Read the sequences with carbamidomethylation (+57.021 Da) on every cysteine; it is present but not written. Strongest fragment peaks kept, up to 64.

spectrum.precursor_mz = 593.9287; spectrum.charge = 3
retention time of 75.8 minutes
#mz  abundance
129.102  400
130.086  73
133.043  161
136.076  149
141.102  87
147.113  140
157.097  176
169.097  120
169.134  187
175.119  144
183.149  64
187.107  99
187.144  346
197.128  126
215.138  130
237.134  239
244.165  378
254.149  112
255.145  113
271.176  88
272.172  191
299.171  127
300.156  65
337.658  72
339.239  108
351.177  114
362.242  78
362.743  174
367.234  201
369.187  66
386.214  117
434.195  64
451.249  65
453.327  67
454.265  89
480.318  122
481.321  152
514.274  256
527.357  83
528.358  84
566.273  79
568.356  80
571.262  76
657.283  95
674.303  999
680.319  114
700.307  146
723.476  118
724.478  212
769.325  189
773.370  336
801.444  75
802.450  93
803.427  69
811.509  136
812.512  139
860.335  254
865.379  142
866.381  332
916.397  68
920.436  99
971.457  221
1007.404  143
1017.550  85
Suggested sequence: (carb)-LYHNECFVCQNPR
Estimated probability: 85%
Modified residues: carbamylation on the N-terminus
Molecular formula: C75H110N24O23S2
Mass error: +1.4 ppm
Explained intensity: 40%
Observed mass: 1778.764 Da
Order not fixed by the main ion series: Y2-N4
Annotation:
a1 129.102
imm(C(cam)) 133.043
imm(Y) 136.076
b1 157.097
y1 175.119
y2-NH3 255.145
y2 272.172
y5 2+ 337.658
y3-NH3 369.187
y3 386.214
y4 514.274
b4 571.262
y5-NH3 657.283
y5 674.303
b5 700.307
y6 773.370
b6 860.335
y7 920.436
b7 1007.404

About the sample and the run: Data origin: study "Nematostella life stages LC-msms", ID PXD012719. The sample was obtained from Nematostella vectensis. Digestion of the proteins employed trypsin. Run on Q Exactive, fragmented with HCD.